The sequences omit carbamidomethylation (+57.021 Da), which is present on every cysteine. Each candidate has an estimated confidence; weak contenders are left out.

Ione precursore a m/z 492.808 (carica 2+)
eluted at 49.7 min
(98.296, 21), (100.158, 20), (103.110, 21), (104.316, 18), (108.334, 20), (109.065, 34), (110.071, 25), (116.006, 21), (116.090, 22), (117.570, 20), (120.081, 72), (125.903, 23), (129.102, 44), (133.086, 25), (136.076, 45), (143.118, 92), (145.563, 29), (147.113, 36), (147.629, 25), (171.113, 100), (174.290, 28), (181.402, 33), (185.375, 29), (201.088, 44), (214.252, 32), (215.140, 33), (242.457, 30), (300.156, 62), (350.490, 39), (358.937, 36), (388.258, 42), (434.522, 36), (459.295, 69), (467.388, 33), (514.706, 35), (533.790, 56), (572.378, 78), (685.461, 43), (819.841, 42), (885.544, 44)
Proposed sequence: VAEIIAIQK (almost certain)
Mods: none | Calculated mass: 983.6015 Da | Cleavages seen: 7 of 8 | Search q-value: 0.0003 | Observed mass: 983.601 Da | Residues whose order the peaks leave open: I7-Q8
Peak annotations:
(98.296, 21) "none", (100.158, 20) "none", (103.110, 21) "none", (104.316, 18) "none", (108.334, 20) "none", (109.065, 34) "none", (110.071, 25) "none", (116.006, 21) "none", (116.090, 22) "none", (117.570, 20) "none", (120.081, 72) "none", (125.903, 23) "none", (129.102, 44) "y1-H2O+", (133.086, 25) "none", (136.076, 45) "none", (143.118, 92) "a2+", (145.563, 29) "none", (147.113, 36) "y1+", (147.629, 25) "none", (171.113, 100) "b2+", (174.290, 28) "none", (181.402, 33) "none", (185.375, 29) "none", (201.088, 44) "none", (214.252, 32) "none", (215.140, 33) "none", (242.457, 30) "none", (300.156, 62) "b3+", (350.490, 39) "none", (358.937, 36) "none", (388.258, 42) "y3+", (434.522, 36) "none", (459.295, 69) "y4+", (467.388, 33) "none", (514.706, 35) "none", (533.790, 56) "none", (572.378, 78) "y5+", (685.461, 43) "y6+", (819.841, 42) "none", (885.544, 44) "y8+"

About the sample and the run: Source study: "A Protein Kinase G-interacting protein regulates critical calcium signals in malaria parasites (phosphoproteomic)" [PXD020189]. The sample was taken from Plasmodium berghei ANKA. The sample: strain: ANKA. Enzyme: trypsin. The mass spectrometer was Orbitrap Fusion Lumos.